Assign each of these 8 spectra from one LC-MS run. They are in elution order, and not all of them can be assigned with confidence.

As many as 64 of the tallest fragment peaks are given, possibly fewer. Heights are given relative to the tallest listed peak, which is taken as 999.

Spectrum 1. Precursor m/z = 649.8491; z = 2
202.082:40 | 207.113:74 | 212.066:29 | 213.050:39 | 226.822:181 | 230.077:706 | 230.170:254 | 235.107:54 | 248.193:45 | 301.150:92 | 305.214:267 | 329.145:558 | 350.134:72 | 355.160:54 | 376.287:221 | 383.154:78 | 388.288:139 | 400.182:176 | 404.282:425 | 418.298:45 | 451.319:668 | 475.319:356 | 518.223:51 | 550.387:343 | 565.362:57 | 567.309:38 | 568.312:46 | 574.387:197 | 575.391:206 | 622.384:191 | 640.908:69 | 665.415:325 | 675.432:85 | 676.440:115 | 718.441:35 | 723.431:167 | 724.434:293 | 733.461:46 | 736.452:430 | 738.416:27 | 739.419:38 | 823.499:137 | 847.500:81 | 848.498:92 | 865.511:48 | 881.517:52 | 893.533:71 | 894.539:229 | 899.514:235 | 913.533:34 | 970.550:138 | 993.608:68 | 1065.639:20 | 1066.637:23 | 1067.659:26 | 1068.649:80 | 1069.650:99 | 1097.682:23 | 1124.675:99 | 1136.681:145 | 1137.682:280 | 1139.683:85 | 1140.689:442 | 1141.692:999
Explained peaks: y1 +K(tmtpro) 451.319 | y2 +V 550.387 | y3 +D 665.415 | y4 +A 736.452 | y5 +Y 899.514 | y6 +A 970.550 | b2 +DN 230.077 | b3 +V 329.145 | b4 +A 400.182 | y4-H2O 718.441 | b2-H2O 212.066 | b2-NH3 213.050 | b4-NH3 383.154 | a2 202.082 | a3 301.150 | internal YAD 350.134 | tag ion 305.214
What it could be: {"DNVAYADVK(tmtpro)": "almost certain, 99%"}
Modifications: a TMTpro tag on K9
Explained intensity: 39%
Source protein: Protein translocase subunit SecD (secD, Q6MKZ2)
Neutral mass: 1297.684 Da
Residues the ladder does not order: D1-N2

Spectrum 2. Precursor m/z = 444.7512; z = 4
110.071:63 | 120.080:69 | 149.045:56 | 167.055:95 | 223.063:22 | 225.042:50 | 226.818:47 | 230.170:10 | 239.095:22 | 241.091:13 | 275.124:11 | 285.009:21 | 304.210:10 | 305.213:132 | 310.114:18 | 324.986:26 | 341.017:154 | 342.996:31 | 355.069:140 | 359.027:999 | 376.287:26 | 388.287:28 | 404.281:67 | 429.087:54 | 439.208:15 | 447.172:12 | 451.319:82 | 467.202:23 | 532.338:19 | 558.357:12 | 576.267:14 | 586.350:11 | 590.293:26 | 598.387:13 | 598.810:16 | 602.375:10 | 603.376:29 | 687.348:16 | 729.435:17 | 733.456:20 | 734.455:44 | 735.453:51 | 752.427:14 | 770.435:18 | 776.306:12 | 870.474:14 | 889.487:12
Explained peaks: y1 +K(tmtpro) 451.319 | y2 +F 598.387 | y4 +GD(-h2o) 752.427 | y5 +H 889.487 | b1 +(tmtpro)-V 404.281 | b2 +Q 532.338 | b3 +A 603.376 | b3-NH3 586.350 | b5-NH3 870.474 | a1 376.287 | H immonium 110.071 | F immonium 120.080 | tag ion 305.213
What it could be: {"(tmtpro)-VQAFHHGD(-h2o)FK(tmtpro)": "more likely than not, 65%"}
Neutral mass: 1774.976 Da

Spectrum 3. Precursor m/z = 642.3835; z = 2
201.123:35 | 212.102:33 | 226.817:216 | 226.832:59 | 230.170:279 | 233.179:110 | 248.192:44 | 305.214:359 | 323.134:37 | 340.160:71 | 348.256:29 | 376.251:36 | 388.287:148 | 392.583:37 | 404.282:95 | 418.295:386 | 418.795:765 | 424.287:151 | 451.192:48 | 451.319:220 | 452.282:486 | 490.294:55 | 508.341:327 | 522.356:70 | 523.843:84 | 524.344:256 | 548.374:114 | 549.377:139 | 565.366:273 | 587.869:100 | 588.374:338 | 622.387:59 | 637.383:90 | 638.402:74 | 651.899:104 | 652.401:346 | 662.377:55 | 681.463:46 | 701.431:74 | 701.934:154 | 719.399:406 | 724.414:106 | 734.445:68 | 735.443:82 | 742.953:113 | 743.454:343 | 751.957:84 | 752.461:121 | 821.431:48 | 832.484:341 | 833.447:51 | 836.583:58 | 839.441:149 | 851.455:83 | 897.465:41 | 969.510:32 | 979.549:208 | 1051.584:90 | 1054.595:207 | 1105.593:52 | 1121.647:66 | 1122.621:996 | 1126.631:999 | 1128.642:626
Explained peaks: y1 +K(tmtpro) 451.319 | y2 +G 508.341 | y4 +D(-h2o)G 662.377 | y6 +IG 832.484 | b1 +(tmtpro)-F 452.282 | b2 +I 565.366 | b3 +G 622.387 | b4 +D(-h2o) 719.399 | b6 +GG 833.447 | a1 424.287 | tag ion 305.214
What it could be: {"(tmtpro)-FIGD(-h2o)GGK(tmtpro)": "highly likely, 85%"}
Modifications: a TMTpro tag on the N-terminus, dehydration on D4 and a TMTpro tag on K7
Explained intensity: 23%
Source protein: Small ribosomal subunit protein bS18 (rpsR, Q6MPB8)
Neutral mass: 1282.752 Da
Residues the ladder does not order: none

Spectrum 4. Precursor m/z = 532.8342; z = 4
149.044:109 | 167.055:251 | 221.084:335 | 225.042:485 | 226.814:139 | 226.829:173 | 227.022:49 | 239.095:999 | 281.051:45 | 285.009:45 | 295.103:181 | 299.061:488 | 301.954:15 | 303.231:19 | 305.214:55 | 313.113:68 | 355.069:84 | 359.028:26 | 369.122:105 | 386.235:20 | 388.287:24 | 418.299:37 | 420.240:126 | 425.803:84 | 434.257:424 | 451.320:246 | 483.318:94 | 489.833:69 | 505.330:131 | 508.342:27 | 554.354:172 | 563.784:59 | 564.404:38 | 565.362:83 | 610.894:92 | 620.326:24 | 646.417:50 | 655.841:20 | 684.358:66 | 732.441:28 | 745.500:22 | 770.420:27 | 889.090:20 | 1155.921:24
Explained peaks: y1 +K(tmtpro) 451.320 | y2 +L 564.404 | b1 +(tmtpro)-L 418.299 | b2^2 +K(tmtpro) 425.803 | b3^2 +Q 489.833 | b4^2 +E 554.354 | b5^2 +L 610.894 | b6^2 +A 646.417 | b8^2 +N(deam)G 732.441 | tag ion 305.214
What it could be: {"(tmtpro)-LK(tmtpro)QELAN(deam)GTLK(tmtpro)": "highly likely, 85%"}
Modifications: a TMTpro tag on the N-terminus, a TMTpro tag on K2, deamidation on N7 and a TMTpro tag on K11
Explained intensity: 15%
Neutral mass: 2127.308 Da
Residues the ladder does not order: N7-G8

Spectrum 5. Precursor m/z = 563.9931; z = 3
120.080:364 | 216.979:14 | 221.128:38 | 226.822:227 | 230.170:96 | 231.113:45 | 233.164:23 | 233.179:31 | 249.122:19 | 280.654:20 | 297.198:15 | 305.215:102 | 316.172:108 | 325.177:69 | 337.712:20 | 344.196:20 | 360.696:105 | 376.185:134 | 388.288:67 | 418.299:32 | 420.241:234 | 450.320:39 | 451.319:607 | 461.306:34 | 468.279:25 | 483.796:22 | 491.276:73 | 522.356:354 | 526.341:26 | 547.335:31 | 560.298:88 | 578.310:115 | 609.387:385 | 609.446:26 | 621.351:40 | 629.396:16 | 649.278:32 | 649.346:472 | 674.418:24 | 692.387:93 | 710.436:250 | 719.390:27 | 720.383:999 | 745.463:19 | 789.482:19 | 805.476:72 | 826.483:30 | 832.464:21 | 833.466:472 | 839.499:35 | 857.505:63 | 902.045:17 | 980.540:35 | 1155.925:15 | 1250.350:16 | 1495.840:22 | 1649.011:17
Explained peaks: y1 +K(tmtpro) 451.319 | y2 +A 522.356 | y3 +S 609.387 | y4 +T 710.436 | y5 +F 857.505 | b1 +(tmtpro)-N(deam) 420.241 | b2 +A 491.276 | b3 +S 578.310 | b4 +A 649.346 | b5 +A 720.383 | b6 +L 833.466 | b7 +F 980.540 | y5-H2O 839.499 | b3-H2O 560.298 | a4 621.351 | a5 692.387 | a6 805.476 | internal FT-CO 221.128 | internal FT-H2O 231.113 | internal FT 249.122 | F immonium 120.080 | tag ion 305.215
What it could be: {"(tmtpro)-N(deam)ASAALFTSAK(tmtpro)": "almost certain, 99%"}
Modifications: a TMTpro tag on the N-terminus, deamidation on N1 and a TMTpro tag on K11
Explained intensity: 77%
Source protein: Succinate dehydrogenase subunit B (sdhB, Q6MRP9)
Neutral mass: 1688.957 Da
Residues the ladder does not order: none

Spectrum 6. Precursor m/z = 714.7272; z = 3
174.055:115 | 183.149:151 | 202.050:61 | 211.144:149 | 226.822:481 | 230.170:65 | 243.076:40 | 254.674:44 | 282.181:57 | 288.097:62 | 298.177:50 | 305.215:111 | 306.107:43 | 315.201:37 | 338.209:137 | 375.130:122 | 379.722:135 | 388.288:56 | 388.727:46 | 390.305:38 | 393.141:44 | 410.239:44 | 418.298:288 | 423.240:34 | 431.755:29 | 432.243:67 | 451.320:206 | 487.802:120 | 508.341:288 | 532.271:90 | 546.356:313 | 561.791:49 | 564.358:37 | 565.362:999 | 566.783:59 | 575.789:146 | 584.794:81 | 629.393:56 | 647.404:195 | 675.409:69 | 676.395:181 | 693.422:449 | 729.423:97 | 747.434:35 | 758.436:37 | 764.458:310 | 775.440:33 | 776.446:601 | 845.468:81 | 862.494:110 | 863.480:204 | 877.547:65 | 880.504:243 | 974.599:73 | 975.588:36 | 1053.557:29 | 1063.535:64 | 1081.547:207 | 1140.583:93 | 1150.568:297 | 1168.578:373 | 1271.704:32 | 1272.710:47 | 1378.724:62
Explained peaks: y1 +K(tmtpro) 451.320 | y2 +G 508.341 | y2^2 254.674 | y3 +G 565.362 | y4 +Q 693.422 | y5 +A 764.458 | y6 +L 877.547 | y7 +P 974.599 | y7^2 487.802 | b1 +(tmtpro)-I 418.298 | b2 +Q 546.356 | b3 +T 647.404 | b4 +E 776.446 | b5 +S 863.480 | b6 +W(diox) 1081.547 | b7 +S 1168.578 | b9 +PL 1378.724 | y4-H2O 675.409 | y4-NH3 676.395 | y5-NH3 747.434 | b3-H2O 629.393 | b4-H2O 758.436 | b5-H2O 845.468 | b6-H2O 1063.535 | b7-H2O 1150.568 | a1 390.305 | a6 1053.557 | a7 1140.583 | internal PL-CO 183.149 | internal PL 211.144 | internal PLA 282.181 | internal SW(diox)-H2O 288.097 | internal SPL 298.177 | internal SW(diox) 306.107 | internal SW(diox)S-H2O 375.130 | internal SW(diox)S 393.141 | internal PLAQ 410.239 | tag ion 305.215
What it could be: {"(tmtpro)-IQTESW(diox)SPLAQGGK(tmtpro)": "highly likely, 90%"}
Modifications: a TMTpro tag on the N-terminus, dioxidation on W6 and a TMTpro tag on K14
Explained intensity: 74%
Neutral mass: 2141.160 Da
Residues the ladder does not order: none

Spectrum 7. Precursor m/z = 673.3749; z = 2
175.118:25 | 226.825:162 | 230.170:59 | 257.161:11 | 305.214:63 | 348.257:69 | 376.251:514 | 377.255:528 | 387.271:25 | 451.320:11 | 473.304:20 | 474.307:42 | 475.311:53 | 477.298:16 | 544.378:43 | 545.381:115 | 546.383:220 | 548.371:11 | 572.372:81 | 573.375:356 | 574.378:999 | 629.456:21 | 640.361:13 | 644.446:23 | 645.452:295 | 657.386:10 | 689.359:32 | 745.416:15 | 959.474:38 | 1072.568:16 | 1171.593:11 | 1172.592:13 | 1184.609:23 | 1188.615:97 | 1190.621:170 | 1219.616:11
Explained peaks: y1 +R 175.118 | y3 +LV 387.271 | b2 +(tmtpro)-TA 477.298 | b3 +Y 640.361 | b5 +W(kyn)E 959.474 | b6 +L 1072.568 | y2-NH3 257.161 | y5-NH3 689.359 | tag ion 305.214
What it could be: {"(tmtpro)-TAYW(kyn)ELVR": "about even, 40%"}
Neutral mass: 1344.735 Da

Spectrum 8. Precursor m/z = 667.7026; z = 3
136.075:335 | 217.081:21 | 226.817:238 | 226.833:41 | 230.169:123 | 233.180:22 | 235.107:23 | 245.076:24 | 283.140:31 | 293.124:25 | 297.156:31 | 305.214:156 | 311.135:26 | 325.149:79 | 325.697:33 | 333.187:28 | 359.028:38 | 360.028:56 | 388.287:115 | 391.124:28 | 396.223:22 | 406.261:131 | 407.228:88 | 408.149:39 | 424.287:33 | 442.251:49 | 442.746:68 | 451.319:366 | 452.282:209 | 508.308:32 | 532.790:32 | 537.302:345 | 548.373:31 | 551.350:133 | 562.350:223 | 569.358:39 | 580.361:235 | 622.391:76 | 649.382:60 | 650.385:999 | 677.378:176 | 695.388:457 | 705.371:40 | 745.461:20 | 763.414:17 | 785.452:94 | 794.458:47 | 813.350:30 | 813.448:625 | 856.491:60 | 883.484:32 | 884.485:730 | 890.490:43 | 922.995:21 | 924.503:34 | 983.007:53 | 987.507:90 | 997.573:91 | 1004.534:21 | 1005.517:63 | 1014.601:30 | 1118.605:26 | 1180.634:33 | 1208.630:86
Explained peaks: no assignments
What it could be: none found
Neutral mass: 2000.086 Da

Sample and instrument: Enzymatic digestion was performed using trypsin. These spectra were measured on Orbitrap Fusion Lumos.